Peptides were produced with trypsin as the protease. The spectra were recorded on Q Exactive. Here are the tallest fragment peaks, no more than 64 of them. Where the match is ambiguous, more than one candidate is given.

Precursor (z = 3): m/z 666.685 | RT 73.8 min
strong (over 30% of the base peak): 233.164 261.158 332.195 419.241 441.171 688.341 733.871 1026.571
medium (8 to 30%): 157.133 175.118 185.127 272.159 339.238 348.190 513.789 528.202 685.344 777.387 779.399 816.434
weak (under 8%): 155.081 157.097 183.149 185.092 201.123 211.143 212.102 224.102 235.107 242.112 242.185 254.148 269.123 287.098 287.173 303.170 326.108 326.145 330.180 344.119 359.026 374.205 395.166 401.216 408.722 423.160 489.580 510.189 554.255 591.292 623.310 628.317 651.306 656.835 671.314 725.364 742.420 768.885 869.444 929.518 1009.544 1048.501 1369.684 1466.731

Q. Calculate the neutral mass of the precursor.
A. Neutral mass: 1997.033 Da; formula: (m/z − 1.00728) × 3.

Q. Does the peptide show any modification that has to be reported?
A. Nope.

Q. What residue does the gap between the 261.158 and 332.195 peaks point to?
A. The gap is 71.037, which matches alanine (A), residue mass 71.037.

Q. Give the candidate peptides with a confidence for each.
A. FLALSPGGGGDPLKPGDMIR [confident]

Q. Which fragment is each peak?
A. [(155.081, "int(PG)"), (157.097, "int(SP-CO)"), (157.133, "int(LA-CO)"), (175.118, "y1"), (183.149, "int(PL-CO)"), (185.092, "int(SP)"), (185.127, "int(LA)"), (201.123, "int(LS)"), (211.143, "int(PL)"), (212.102, "int(PGG)"), (224.102, "int(SPG-H2O)"), (233.164, "a2"), (242.112, "int(SPG)"), (242.185, "int(LK)"), (254.148, "int(ALS-H2O)"), (261.158, "b2"), (269.123, "int(PGGG)"), (272.159, "int(ALS)"), (287.098, "int(GGGD)"), (326.145, "int(PGGGG)"), (332.195, "b3"), (339.238, "int(PLK)"), (408.722, "y7^2"), (419.241, "y3"), (441.171, "int(PGGGGD)"), (513.789, "y9^2"), (591.292, "y5"), (628.317, "y12^2"), (656.835, "y13^2"), (671.314, "y6-NH3"), (685.344, "y14^2"), (688.341, "y6"), (725.364, "y15-NH3^2"), (733.871, "y15^2"), (777.387, "y16^2"), (816.434, "y7"), (869.444, "y18^2"), (929.518, "y8"), (1009.544, "y9-NH3"), (1026.571, "y9"), (1369.684, "y14"), (1466.731, "y15")]